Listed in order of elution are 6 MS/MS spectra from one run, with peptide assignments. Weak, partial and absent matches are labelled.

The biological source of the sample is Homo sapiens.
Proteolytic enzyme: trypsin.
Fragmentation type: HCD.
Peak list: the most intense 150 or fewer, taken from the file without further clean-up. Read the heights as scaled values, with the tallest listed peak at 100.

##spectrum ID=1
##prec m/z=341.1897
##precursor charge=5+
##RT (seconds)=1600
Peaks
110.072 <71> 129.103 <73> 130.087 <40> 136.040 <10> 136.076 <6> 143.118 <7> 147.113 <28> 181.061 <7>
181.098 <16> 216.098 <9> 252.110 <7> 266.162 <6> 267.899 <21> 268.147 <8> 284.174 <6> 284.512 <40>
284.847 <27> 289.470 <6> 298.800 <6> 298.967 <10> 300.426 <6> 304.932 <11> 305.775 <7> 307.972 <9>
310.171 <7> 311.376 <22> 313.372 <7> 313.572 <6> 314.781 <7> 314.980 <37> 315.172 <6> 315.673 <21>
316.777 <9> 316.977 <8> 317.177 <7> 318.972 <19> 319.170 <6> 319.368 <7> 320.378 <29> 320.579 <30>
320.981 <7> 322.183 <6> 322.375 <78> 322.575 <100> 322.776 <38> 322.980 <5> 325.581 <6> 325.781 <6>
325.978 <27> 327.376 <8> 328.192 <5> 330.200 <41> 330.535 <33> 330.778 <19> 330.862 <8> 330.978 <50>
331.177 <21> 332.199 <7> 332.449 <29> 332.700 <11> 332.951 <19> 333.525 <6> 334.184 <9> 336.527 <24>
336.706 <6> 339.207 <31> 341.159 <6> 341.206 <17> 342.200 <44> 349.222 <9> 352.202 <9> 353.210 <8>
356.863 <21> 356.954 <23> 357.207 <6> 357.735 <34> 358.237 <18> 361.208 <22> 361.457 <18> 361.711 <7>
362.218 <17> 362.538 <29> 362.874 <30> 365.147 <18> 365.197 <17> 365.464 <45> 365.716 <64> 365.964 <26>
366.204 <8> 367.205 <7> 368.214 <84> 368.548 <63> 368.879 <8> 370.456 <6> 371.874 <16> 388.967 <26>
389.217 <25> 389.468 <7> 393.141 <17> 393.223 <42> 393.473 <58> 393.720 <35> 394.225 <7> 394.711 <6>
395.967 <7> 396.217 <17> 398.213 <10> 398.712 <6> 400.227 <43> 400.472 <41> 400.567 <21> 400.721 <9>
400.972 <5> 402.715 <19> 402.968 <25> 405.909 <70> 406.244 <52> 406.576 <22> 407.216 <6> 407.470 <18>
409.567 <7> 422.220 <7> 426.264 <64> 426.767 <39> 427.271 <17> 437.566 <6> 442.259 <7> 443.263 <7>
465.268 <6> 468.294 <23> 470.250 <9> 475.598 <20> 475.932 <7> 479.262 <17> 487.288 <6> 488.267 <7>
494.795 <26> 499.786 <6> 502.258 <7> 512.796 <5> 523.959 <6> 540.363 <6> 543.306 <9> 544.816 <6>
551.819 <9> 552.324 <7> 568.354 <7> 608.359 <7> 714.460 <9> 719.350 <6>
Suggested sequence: NEDKLNHHQRIGLK - fairly confident
What each peak is: 147.113: y1 +K | 714.460: y6 | 357.735: y6^2 | 426.264: y7^2 +H | 284.512: y7^3 | 494.795: y8^2 +H | 330.200: y8^3 | 551.819: y9^2 +N | 368.214: y9^3 | 608.359: y10^2 +L | 405.909: y10^3 | 129.103: y1-H2O | 130.087: y1-NH3 | 349.222: y6-NH3^2 | 543.306: y9-NH3^2 | 216.098: a2 | 365.197: int LNH | 110.072: Imm-H | 284.847: y7^3 M+1 | 330.535: y8^3 M+1 | 358.237: y6^2 M+1 | 368.548: y9^3 M+1 | 368.879: y9^3 M+2 | 406.244: y10^3 M+1 | 406.576: y10^3 M+2 | 426.767: y7^2 M+1 | 427.271: y7^2 M+2 | 552.324: y9^2 M+1

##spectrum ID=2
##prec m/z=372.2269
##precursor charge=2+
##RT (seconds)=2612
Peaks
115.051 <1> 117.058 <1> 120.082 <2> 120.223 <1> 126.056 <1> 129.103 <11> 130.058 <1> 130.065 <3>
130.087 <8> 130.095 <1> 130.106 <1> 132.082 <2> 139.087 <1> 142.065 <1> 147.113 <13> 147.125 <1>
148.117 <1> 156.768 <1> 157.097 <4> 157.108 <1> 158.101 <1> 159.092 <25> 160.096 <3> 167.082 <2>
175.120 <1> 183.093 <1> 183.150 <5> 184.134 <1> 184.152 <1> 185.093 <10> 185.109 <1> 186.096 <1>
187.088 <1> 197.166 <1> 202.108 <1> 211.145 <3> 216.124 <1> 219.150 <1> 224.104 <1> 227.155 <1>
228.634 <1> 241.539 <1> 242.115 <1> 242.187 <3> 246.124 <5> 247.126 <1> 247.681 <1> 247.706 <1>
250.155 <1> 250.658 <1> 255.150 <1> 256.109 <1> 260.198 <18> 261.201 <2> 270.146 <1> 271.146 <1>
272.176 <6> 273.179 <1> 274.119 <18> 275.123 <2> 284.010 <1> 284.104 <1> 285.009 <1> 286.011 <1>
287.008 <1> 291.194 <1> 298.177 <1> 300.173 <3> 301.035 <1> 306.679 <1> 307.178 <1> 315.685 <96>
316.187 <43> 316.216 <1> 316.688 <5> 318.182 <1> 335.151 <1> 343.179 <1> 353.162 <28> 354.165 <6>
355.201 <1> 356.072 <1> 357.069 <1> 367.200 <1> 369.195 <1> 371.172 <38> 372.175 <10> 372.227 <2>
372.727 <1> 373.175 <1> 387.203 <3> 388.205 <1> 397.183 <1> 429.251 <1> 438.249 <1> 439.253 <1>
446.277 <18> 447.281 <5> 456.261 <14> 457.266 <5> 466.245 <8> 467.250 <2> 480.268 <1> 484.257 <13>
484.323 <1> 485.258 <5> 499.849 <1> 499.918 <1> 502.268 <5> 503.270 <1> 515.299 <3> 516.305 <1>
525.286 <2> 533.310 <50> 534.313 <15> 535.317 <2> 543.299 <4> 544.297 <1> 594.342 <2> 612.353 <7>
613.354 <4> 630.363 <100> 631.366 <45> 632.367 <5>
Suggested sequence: IPSWLK - leaning; or LPSWIK - doubtful
These differ only by I and L, which have the same mass.
What each peak is, assuming the first: 147.113: y1 +K | 260.198: y2 +L | 446.277: y3 +W | 533.310: y4 +S | 630.363: y5 +P | 315.685: y5^2 | 211.145: b2 +IP | 298.177: b3 +S | 484.257: b4 +W | 129.103: y1-H2O | 130.087: y1-NH3 | 242.187: y2-H2O | 429.251: y3-NH3 | 515.299: y4-H2O | 612.353: y5-H2O | 306.679: y5-H2O^2 | 466.245: b4-H2O | 183.150: a2 | 456.261: a4 | 372.227: p^2 | 157.097: int PS-CO | 167.082: int PS-H2O | 185.093: int PS | 246.124: int SW-CO | 256.109: int SW-H2O | 272.176: int WL-CO | 274.119: int SW | 300.173: int WL | 353.162: int PSW-H2O | 369.195: int SWL-H2O | 371.172: int PSW | 387.203: int SWL | 159.092: Imm-W | 148.117: y1 M+1 | 158.101: int PS-CO M+1 | 160.096: Imm-W M+1 | 184.152: a2 M+1 | 186.096: int PS M+1 | 247.126: int SW-CO M+1 | 261.201: y2 M+1 | 273.179: int WL-CO M+1 | 275.123: int SW M+1 | 307.178: y5-H2O^2 M+1 | 316.187: y5^2 M+1 | 316.688: y5^2 M+2 | 354.165: int PSW-H2O M+1 | 372.175: int PSW M+1 | 372.727: p^2 M+1 | 373.175: int PSW M+2 | 388.205: int SWL M+1 | 447.281: y3 M+1 | 457.266: a4 M+1 | 467.250: b4-H2O M+1 | 485.258: b4 M+1 | 516.305: y4-H2O M+1 | 534.313: y4 M+1 | 535.317: y4 M+2 | 613.354: y5-H2O M+1 | 631.366: y5 M+1 | 632.367: y5 M+2

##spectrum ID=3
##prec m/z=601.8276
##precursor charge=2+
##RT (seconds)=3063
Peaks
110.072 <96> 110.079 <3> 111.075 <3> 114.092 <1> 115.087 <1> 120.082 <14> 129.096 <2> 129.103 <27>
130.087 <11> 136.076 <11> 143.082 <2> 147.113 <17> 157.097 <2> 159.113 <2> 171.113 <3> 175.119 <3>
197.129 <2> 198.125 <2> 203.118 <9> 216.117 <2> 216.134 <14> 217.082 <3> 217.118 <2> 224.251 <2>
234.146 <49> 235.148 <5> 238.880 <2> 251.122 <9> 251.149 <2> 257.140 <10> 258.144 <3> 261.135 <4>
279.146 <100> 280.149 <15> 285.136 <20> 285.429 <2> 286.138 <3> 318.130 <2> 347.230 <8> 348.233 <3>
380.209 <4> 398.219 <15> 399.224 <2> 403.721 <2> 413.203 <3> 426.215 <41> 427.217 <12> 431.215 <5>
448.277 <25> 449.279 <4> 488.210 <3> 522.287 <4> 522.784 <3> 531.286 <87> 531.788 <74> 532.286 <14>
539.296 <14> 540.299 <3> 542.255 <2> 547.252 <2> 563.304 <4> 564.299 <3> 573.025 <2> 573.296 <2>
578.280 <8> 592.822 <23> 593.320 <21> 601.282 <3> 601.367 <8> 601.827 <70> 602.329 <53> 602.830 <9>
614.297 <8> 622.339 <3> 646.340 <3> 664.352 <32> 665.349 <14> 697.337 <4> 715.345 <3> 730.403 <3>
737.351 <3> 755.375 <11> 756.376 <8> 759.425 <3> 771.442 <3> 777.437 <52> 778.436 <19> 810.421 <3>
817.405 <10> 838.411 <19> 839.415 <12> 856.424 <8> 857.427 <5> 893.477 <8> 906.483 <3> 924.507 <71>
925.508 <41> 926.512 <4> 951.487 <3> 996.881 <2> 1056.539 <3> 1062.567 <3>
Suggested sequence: [+42.0106]-VHFITDTLSK - confident
What each peak is: 147.113: y1 +K | 234.146: y2 +S | 347.230: y3 +L | 448.277: y4 +T | 563.304: y5 +D | 664.352: y6 +T | 777.437: y7 +I | 924.507: y8 +F | 531.286: y9^2 +H | 279.146: b2 +[+42.0106]-VH | 426.215: b3 +F | 539.296: b4 +I | 755.375: b6 +TD | 856.424: b7 +T | 1056.539: b9 +LS | 129.103: y1-H2O | 130.087: y1-NH3 | 216.134: y2-H2O | 217.118: y2-NH3 | 646.340: y6-H2O | 759.425: y7-H2O | 261.135: b2-H2O | 622.339: b5-H2O | 838.411: b7-H2O | 114.092: a1 | 251.149: a2 | 398.219: a3 | 592.822: p-H2O^2 | 601.827: p^2 | 217.082: int TD | 257.140: int HF-CO | 285.136: int HF | 318.130: int TDT | 431.215: int ITDT | 110.072: Imm-H | 120.082: Imm-F | 111.075: Imm-H M+1 | 235.148: y2 M+1 | 258.144: int HF-CO M+1 | 280.149: b2 M+1 | 286.138: int HF M+1 | 348.233: y3 M+1 | 399.224: a3 M+1 | 427.217: b3 M+1 | 449.279: y4 M+1 | 531.788: y9^2 M+1 | 532.286: y9^2 M+2 | 540.299: b4 M+1 | 593.320: p-H2O^2 M+1 | 602.329: p^2 M+1 | 602.830: p^2 M+2 | 665.349: y6 M+1 | 756.376: b6 M+1 | 778.436: y7 M+1 | 839.415: b7-H2O M+1 | 857.427: b7 M+1 | 925.508: y8 M+1 | 926.512: y8 M+2

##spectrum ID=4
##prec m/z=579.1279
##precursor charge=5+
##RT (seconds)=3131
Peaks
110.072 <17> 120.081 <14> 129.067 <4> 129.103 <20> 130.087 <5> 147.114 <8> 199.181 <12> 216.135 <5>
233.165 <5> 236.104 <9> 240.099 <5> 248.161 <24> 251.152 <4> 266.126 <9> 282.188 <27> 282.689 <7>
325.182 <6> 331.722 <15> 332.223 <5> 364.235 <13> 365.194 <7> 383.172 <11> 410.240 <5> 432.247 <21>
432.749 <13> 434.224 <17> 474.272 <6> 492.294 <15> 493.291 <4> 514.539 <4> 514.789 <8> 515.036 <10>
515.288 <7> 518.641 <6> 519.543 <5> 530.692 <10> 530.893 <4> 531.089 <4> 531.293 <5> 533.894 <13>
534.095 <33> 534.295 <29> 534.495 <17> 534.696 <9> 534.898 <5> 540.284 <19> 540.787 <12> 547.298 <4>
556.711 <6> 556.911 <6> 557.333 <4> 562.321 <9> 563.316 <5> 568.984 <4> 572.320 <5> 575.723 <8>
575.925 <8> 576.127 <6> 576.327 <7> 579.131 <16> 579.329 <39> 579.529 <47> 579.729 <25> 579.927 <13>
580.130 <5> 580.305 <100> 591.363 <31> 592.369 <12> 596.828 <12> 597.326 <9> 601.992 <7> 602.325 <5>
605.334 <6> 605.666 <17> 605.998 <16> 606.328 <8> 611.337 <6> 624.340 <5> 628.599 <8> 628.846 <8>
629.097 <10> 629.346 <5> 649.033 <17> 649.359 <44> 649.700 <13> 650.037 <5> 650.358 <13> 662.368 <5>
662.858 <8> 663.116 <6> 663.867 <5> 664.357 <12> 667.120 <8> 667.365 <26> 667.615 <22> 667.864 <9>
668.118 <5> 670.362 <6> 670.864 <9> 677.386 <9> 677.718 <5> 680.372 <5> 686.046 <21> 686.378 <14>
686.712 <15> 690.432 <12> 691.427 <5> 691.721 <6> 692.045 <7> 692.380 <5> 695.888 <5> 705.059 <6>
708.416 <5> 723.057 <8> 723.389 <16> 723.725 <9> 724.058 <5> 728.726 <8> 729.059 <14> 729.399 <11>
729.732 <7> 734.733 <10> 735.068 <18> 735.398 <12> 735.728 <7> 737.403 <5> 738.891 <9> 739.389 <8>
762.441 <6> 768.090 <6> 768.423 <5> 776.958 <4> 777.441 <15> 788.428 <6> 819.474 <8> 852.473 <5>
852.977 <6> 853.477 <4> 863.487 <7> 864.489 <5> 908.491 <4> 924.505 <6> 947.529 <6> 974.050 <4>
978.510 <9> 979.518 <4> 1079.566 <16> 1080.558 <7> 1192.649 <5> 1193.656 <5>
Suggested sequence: LLHQVVEQLQKVHFITDTLSKGETK - confident
What each peak is: 147.114: y1 +K | 248.161: y2 +T | 434.224: y4 +GE | 562.321: y5 +K | 649.359: y6 +S | 325.182: y6^2 | 762.441: y7 +L | 863.487: y8 +T | 432.247: y8^2 | 978.510: y9 +D | 1079.566: y10 +T | 540.284: y10^2 | 1192.649: y11 +I | 596.828: y11^2 | 670.362: y12^2 +F | 738.891: y13^2 +H | 788.428: y14^2 +V | 852.473: y15^2 +K | 611.337: y16^3 +Q | 649.033: y17^3 +L | 691.721: y18^3 +Q | 734.733: y19^3 +E | 533.894: y23^5 | 364.235: b3 +LLH | 492.294: b4 +Q | 591.363: b5 +V | 690.432: b6 +V | 819.474: b7 +E | 410.240: b7^2 | 947.529: b8 +Q | 474.272: b8^2 | 776.958: b13^2 | 777.441: b20^3 | 129.103: y1-H2O | 130.087: y1-NH3 | 199.181: a2 | 575.723: p-NH3^5 | 579.131: p^5 | 216.135: int SK | 251.152: int LH | 266.126: int HQ | 365.194: int HQV | 493.291: int QKVH | 110.072: Imm-H | 120.081: Imm-F | 432.749: y8^2 M+1 | 534.095: y23^5 M+1 | 534.295: y23^5 M+2 | 534.495: y23^5 M+3 | 540.787: y10^2 M+1 | 575.925: p-NH3^5 M+1 | 576.127: p-NH3^5 M+2 | 576.327: p-NH3^5 M+3 | 579.329: p^5 M+1 | 579.529: p^5 M+2 | 579.729: p^5 M+3 | 592.369: b5 M+1 | 597.326: y11^2 M+1 | 650.358: y6 M+1 | 670.864: y12^2 M+1 | 735.068: y19^3 M+1 | 735.398: y19^3 M+2 | 735.728: y19^3 M+3 | 739.389: y13^2 M+1 | 852.977: y15^2 M+1 | 853.477: y15^2 M+2 | 864.489: y8 M+1 | 979.518: y9 M+1 | 1193.656: y11 M+1

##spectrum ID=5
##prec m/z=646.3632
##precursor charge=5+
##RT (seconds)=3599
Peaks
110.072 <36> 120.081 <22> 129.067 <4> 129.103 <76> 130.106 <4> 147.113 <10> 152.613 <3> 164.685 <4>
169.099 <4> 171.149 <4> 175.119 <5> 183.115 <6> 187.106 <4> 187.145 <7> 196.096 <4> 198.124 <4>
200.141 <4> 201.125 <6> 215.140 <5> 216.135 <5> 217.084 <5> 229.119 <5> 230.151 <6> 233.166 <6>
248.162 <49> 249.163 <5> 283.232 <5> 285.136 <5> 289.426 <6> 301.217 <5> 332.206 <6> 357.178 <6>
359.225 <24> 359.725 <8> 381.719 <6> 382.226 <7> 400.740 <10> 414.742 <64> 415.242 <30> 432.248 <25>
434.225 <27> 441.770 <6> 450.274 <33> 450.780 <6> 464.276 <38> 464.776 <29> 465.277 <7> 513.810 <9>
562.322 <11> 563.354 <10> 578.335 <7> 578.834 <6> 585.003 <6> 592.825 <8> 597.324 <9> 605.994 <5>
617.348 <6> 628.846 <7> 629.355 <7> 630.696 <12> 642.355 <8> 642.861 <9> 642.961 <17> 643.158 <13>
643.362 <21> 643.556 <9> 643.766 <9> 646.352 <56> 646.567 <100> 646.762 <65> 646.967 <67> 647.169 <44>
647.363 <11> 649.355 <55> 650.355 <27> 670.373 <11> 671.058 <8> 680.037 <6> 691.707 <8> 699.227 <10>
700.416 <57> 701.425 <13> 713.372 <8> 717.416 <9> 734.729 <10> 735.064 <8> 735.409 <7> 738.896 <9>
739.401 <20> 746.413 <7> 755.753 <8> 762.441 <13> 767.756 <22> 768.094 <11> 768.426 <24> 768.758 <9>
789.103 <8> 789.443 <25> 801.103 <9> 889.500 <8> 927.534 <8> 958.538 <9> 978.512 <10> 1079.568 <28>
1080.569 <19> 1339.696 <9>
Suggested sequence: [-17.0265]-QPKLLHQVVEQLQKVHFITDTLSKGETK - confident
What each peak is: 147.113: y1 +K | 248.162: y2 +T | 434.225: y4 +GE | 562.322: y5 +K | 649.355: y6 +S | 762.441: y7 +L | 381.719: y7^2 | 432.248: y8^2 +T | 978.512: y9 +D | 1079.568: y10 +T | 1339.696: y12 +FI | 670.373: y12^2 | 738.896: y13^2 +H | 691.707: y18^3 | 734.729: y19^3 +E | 767.756: y20^3 +V | 169.099: b3^2 +[-17.0265]-QPK | 450.274: b4 +L | 563.354: b5 +L | 700.416: b6 +H | 414.742: b7^2 +Q | 927.534: b8 +V | 464.276: b8^2 | 513.810: b9^2 +V | 578.335: b10^2 +E | 642.355: b11^2 +Q | 789.103: b20^3 | 889.500: b23^3 +TLS | 129.103: y1-H2O | 230.151: y2-H2O | 642.961: p-NH3^5 | 183.115: int LS-H2O | 187.145: int IT-CO | 198.124: int SK-H2O | 201.125: int LS | 215.140: int IT | 216.135: int SK | 217.084: int TD | 229.119: int VE | 285.136: int HF | 357.178: int VEQ | 110.072: Imm-H | 120.081: Imm-F | 130.106: y1-H2O M+1 | 249.163: y2 M+1 | 415.242: b7^2 M+1 | 464.776: b8^2 M+1 | 465.277: b8^2 M+2 | 578.834: b10^2 M+1 | 642.861: b11^2 M+1 | 643.158: p-NH3^5 M+1 | 643.362: p-NH3^5 M+2 | 650.355: y6 M+1 | 701.425: b6 M+1 | 735.064: y19^3 M+1 | 768.094: y20^3 M+1 | 768.426: y20^3 M+2 | 768.758: y20^3 M+3 | 1080.569: y10 M+1

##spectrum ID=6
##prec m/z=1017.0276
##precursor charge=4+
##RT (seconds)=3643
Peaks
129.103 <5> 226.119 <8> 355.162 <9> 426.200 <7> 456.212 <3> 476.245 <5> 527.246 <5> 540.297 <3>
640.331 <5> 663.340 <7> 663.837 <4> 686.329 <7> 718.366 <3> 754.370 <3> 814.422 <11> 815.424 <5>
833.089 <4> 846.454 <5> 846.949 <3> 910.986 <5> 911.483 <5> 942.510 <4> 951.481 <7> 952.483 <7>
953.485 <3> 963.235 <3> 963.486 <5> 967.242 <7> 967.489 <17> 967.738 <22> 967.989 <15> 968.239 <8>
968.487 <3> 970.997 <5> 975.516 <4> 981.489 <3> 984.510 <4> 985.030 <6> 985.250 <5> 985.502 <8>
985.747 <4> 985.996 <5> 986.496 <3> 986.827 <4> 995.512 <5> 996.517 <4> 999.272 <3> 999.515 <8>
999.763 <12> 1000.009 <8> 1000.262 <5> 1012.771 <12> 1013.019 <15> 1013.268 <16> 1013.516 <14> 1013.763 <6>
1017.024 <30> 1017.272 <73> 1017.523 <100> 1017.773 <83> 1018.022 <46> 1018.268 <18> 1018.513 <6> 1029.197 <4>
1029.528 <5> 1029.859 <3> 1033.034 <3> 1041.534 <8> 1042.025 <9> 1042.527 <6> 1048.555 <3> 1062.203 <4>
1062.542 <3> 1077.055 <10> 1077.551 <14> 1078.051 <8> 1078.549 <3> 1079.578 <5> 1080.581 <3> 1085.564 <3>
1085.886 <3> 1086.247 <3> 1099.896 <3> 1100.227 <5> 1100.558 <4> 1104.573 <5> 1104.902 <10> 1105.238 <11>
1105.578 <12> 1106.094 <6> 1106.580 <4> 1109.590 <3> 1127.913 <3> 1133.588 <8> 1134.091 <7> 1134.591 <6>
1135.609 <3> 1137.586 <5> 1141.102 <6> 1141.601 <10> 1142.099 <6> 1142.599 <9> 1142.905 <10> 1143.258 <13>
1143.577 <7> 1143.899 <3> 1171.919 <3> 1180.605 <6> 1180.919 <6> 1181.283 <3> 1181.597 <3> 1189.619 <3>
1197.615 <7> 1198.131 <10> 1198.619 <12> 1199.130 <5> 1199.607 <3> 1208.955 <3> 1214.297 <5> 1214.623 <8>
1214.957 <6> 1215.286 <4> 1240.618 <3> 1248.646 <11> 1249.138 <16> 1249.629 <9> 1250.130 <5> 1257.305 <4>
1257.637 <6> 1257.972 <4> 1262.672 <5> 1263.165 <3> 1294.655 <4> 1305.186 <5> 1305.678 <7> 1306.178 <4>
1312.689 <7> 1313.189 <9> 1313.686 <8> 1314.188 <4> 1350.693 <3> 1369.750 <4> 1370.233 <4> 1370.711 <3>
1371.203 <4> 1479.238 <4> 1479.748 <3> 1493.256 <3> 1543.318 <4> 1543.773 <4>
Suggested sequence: KAPQETLNGGITDMLTELANFEKNVSQAIHKYNAYR - fairly confident
What each peak is: 686.329: y5 | 814.422: y6 +K | 951.481: y7 +H | 476.245: y7^2 | 1135.609: y9 +AI | 1350.693: y11 +SQ | 846.454: y14^2 +KNV | 910.986: y15^2 +E | 984.510: y16^2 +F | 1041.534: y17^2 +N | 1077.055: y18^2 +A | 718.366: y18^3 | 1133.588: y19^2 +L | 1248.646: y21^2 +TE | 1305.186: y22^2 +L | 1370.711: y23^2 +M | 1099.896: y29^3 | 1137.586: y30^3 +L | 967.242: y34^4 | 1109.590: b11 | 663.340: b13^2 +TD | 975.516: y16-H2O^2 | 1033.034: y17-NH3^2 | 1189.619: y20-NH3^2 | 1012.771: p-NH3^4 | 1017.024: p^4 | 355.162: int PQE | 426.200: int APQE | 456.212: int PQET | 663.837: b13^2 M+1 | 815.424: y6 M+1 | 846.949: y14^2 M+1 | 911.483: y15^2 M+1 | 952.483: y7 M+1 | 953.485: y7 M+2 | 967.489: y34^4 M+1 | 967.738: y34^4 M+2 | 967.989: y34^4 M+3 | 1013.019: p-NH3^4 M+1 | 1013.268: p-NH3^4 M+2 | 1013.516: p-NH3^4 M+3 | 1017.272: p^4 M+1 | 1017.523: p^4 M+2 | 1017.773: p^4 M+3 | 1077.551: y18^2 M+1 | 1078.051: y18^2 M+2 | 1078.549: y18^2 M+3 | 1100.227: y29^3 M+1 | 1100.558: y29^3 M+2 | 1134.091: y19^2 M+1 | 1134.591: y19^2 M+2 | 1249.138: y21^2 M+1 | 1249.629: y21^2 M+2 | 1250.130: y21^2 M+3 | 1305.678: y22^2 M+1 | 1306.178: y22^2 M+2 | 1371.203: y23^2 M+1